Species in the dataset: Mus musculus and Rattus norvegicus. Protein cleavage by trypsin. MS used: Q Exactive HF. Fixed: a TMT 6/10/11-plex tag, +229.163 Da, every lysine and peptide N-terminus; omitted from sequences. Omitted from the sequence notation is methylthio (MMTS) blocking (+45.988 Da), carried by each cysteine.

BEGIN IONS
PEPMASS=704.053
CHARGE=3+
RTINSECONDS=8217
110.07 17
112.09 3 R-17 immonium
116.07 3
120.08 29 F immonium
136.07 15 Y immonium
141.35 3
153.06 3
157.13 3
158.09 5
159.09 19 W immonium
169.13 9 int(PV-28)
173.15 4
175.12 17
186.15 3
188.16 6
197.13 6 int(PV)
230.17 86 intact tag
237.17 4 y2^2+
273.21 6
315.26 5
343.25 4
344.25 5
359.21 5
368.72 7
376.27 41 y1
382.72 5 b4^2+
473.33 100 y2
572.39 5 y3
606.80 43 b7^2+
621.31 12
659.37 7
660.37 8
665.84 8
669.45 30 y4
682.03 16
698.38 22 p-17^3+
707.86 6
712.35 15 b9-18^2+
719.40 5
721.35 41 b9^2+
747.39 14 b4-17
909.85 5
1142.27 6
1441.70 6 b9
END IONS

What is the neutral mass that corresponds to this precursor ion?
A neutral mass of 2109.137 Da follows from (m/z − 1.00728) × 3.

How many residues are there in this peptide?
Residues: 13.

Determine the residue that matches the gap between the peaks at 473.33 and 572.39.
They sit 99.06 apart, and that matches valine (V) (residue mass 99.07).

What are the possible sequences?
1. RSYQFWDTQPVPK, probability 0.99

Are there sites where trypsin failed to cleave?
1 missed: after R1.